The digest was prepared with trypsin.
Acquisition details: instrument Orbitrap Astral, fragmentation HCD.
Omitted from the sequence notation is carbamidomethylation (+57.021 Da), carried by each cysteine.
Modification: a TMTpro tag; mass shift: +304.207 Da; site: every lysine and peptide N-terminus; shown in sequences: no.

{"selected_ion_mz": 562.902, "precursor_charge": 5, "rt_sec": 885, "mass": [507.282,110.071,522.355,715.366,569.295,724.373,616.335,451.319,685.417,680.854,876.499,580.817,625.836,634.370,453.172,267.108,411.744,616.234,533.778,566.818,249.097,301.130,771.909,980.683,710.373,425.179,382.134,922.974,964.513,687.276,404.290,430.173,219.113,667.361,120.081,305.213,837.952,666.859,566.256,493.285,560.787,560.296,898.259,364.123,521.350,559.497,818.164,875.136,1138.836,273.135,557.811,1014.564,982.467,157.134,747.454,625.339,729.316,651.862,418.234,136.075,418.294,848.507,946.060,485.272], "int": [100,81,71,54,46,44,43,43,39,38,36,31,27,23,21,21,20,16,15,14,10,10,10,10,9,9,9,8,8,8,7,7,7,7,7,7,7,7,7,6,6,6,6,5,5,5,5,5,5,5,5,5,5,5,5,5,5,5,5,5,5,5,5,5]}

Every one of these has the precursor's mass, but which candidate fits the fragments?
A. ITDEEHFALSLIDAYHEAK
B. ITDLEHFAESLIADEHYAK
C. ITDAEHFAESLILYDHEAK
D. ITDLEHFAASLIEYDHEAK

B, peptide ITDLEHFAESLIADEHYAK. Matches (b and y ions) = 8 for A, 16 for B, 5 for C and 11 for D.

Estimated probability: 99%
Explained peaks: 110.071 (immonium H), 120.081 (immonium F), 136.075 (immonium Y), 219.113 (FA internal), 249.097 (EH-H2O internal), 267.108 (EH internal), 273.135 (HY-CO internal), 301.130 (HY internal), 305.213 (whole tag), 364.123 (DEH-H2O internal), 382.134 (DEH internal), 411.744 (y_4²⁺), 418.294 (b_1), 430.173 (EHY internal), 451.319 (y_1), 453.172 (ADEH internal), 507.282 (b_6²⁺), 522.355 (y_2), 533.778 (y_6²⁺), 559.497 (parent-NH3⁵⁺), 560.296 (y_7-H2O²⁺), 560.787 (y_7-NH3²⁺), 569.295 (y_7²⁺), 580.817 (b_7²⁺), 616.335 (b_8²⁺), 625.836 (y_8²⁺), 634.370 (b_3), 680.854 (b_9²⁺), 685.417 (y_3), 715.366 (b_10-H2O²⁺), 724.373 (b_10²⁺), 747.454 (b_4), 771.909 (b_11-H2O²⁺), 848.507 (a_5), 876.499 (b_5)